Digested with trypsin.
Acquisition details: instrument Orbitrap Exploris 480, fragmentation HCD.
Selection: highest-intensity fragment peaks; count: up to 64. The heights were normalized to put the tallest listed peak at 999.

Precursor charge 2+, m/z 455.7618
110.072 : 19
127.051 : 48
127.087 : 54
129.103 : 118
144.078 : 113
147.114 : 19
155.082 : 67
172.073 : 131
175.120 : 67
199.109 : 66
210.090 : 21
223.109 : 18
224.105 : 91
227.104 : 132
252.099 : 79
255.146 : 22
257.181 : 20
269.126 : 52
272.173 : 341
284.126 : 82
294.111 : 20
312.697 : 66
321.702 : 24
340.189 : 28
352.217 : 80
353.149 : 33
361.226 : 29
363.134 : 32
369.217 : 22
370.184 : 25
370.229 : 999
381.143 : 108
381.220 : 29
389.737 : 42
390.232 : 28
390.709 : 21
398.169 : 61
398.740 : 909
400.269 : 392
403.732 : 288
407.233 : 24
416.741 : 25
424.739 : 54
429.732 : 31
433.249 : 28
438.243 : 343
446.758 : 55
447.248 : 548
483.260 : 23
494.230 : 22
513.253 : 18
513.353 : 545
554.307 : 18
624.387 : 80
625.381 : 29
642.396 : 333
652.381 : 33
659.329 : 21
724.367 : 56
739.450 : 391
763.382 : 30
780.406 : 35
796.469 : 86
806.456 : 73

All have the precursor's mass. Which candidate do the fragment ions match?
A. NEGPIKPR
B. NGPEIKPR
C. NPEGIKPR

B, sequence NGPEIKPR.

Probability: 0.99
Marked peaks: 175.120 y1 +R, 272.173 y2 +P, 400.269 y3 +K, 513.353 y4 +I, 257.181 y4²⁺, 642.396 y5 +E, 321.702 y5²⁺, 739.450 y6 +P, 370.229 y6²⁺, 796.469 y7 +G, 398.740 y7²⁺, 172.073 b2 +NG, 269.126 b3 +P, 398.169 b4 +E, 255.146 y2-NH3, 624.387 y5-H2O, 312.697 y5-H2O²⁺, 361.226 y6-H2O²⁺, 389.737 y7-H2O²⁺, 252.099 b3-NH3, 381.143 b4-NH3, 494.230 b5-NH3, 144.078 a2, 446.758 precursor-H2O²⁺, 447.248 precursor-NH3²⁺, 127.087 GP-CO internal, 155.082 GP internal, 199.109 PE-CO internal, 227.104 PE internal, 284.126 GPE internal, 340.189 PEI internal